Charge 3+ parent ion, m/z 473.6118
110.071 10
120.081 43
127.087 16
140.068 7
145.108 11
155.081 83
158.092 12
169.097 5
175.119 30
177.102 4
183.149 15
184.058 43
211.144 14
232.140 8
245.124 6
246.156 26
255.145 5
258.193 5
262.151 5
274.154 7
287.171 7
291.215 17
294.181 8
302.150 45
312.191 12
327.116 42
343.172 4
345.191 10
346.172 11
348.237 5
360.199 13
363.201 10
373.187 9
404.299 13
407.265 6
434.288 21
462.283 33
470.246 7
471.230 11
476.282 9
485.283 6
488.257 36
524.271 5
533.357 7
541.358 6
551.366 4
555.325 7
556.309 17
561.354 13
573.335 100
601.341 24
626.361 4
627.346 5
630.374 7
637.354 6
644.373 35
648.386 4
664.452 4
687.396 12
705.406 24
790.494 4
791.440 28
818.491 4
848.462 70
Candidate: [iTRAQ4plex]-LGFVSGLIQQGR (99%)
PTMs: an iTRAQ 4-plex tag on the N-terminus
Backbone bonds with an ion: 10 of 11
Protein match: V-type proton ATPase 116 kDa subunit a 2 (Atp6v0a2, P15920)
Protein's organism: Mus musculus
Order taken from the database: G2-F3
Marked peaks: 175.119 y1, 232.140 y2, 360.199 y3, 488.257 y4, 601.341 y5, 258.193 b1, 462.283 b3, 561.354 b4, 648.386 b5, 705.406 b6, 818.491 b7, 158.092 y1-NH3, 343.172 y3-NH3, 470.246 y4-H2O, 471.230 y4-NH3, 630.374 b5-H2O, 687.396 b6-H2O, 434.288 a3, 533.357 a4, 790.494 a7, 120.081 F immonium, 145.108 intact tag

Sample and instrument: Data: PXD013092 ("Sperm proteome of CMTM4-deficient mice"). The sample derives from Mus musculus. Conditions of this sample: material: sperm; itraq mix: Cmtm4 knockout and wild type. Digest: trypsin. Acquisition instrument: Q Exactive.